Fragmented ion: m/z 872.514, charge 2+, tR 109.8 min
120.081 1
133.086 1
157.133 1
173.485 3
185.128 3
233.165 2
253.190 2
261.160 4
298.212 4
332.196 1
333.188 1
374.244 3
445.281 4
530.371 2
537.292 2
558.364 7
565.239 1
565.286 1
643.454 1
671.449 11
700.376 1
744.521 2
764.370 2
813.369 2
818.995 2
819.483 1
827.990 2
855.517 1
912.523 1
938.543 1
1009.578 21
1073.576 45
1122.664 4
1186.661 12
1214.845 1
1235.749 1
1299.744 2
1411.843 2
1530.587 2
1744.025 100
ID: ALLFLLPLVM[+15.9949]QGVSRA [99%]
Mods: oxidation on M10
Formula: C81H138N20O20S
Monoisotopic mass: 1743.0117 Da
Bond coverage: 8 of 15
Protein match: Interferon gamma receptor 1 (IFNGR1, P15260)
Location: 2-17
Taxon: Homo sapiens
Precursor neutral mass: 1743.013 Da
Order not fixed by the main ion series: A1-L2, P7-V9, M10-V13, S14-R15
Assignments:
1744.025  parent+
1073.576  y10+
1009.578  y10-CH4SO+
1186.661  y11+
671.449  b6+
558.364  b5+
1122.664  y11-CH4SO+
298.212  b3+
445.281  b4+
185.128  b2+
374.244  int. LLF
827.990  b15++
764.370  y7+
1411.843  b13+
530.371  a5+
1299.744  y12+
537.292  y10++
643.454  a6+
1235.749  y12-CH4SO+
157.133  a2+
120.081  F immonium
333.188  y3+
912.523  y9-CH4SO+
819.483  b15-NH3++
700.376  y7-CH4SO+

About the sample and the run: Material from Homo sapiens was analysed. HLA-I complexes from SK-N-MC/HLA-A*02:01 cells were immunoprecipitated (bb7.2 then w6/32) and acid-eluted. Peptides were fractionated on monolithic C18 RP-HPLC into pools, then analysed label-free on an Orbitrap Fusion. Experimental condition: run type: fraction series; strain: SK-N-MC expressing HLA-A*02:01; material: cells; health: Ewing sarcoma; treatment: untreated; extract: HLA class I peptides (bb7.2 immunoprecipitation); fraction: 10. The experiment did not involve protease digestion of the sample. Measurements were performed with Orbitrap Fusion as the instrument.